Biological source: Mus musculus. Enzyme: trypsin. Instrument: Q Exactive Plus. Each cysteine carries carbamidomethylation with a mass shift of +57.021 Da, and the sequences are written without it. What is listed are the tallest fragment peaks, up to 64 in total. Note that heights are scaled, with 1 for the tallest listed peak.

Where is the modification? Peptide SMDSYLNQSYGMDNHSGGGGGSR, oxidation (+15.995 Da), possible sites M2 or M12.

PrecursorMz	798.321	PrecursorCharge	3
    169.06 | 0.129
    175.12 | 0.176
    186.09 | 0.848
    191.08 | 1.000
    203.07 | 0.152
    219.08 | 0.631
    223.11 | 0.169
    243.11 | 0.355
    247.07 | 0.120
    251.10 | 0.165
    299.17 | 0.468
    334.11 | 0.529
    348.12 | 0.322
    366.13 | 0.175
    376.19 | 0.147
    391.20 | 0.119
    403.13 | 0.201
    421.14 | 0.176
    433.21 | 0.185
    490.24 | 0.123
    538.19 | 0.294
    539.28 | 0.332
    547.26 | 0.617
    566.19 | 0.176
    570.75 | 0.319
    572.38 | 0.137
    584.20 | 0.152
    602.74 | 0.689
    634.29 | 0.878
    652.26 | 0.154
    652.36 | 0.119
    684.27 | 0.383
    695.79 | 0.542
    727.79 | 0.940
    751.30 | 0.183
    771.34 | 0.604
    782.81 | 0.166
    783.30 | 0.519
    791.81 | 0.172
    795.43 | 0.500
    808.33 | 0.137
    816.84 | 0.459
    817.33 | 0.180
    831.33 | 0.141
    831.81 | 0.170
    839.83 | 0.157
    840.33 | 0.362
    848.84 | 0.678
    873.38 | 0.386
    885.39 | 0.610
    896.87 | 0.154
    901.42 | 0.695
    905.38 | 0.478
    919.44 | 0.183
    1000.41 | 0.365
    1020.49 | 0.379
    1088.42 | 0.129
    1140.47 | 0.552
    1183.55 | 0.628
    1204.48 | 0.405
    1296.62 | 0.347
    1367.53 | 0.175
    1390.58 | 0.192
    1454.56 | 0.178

M12 carries the modification: SMDSYLNQSYGM(ox)DNHSGGGGGSR. For y13^2+ at 602.74, y15^2+ at 727.79 and y17^2+ at 848.84, M12 gives a match and placement on M2 gives none.

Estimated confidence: 0.99
Interpreted peaks:
| m/z | ion |
|---|---|
| 175.12 | y1 |
| 191.08 | a2 |
| 203.07 | int(DS) |
| 219.08 | b2 |
| 223.11 | int(SY-CO) |
| 243.11 | int(NQ) |
| 247.07 | int(MD) |
| 251.10 | int(SY) |
| 334.11 | b3 |
| 376.19 | y4 |
| 391.20 | int(YLN) |
| 403.13 | b4-H2O |
| 421.14 | b4 |
| 433.21 | y5 |
| 490.24 | y6 |
| 547.26 | y7 |
| 566.19 | b5-H2O |
| 584.20 | b5 |
| 602.74 | y13^2+ |
| 634.29 | y8 |
| 684.27 | y14^2+ |
| 695.79 | y15-CH4SO^2+ |
| 727.79 | y15^2+ |
| 771.34 | y9 |
| 782.81 | y16-H2O^2+ |
| 783.30 | y16-NH3^2+ |
| 791.81 | y16^2+ |
| 816.84 | y17-CH4SO^2+ |
| 839.83 | y17-H2O^2+ |
| 840.33 | y17-NH3^2+ |
| 848.84 | y17^2+ |
| 873.38 | y18-CH4SO^2+ |
| 885.39 | y10 |
| 896.87 | y18-NH3^2+ |
| 905.38 | y18^2+ |
| 1000.41 | y11 |
| 1140.47 | y13-CH4SO |
| 1204.48 | y13 |
| 1367.53 | y14 |
| 1454.56 | y15 |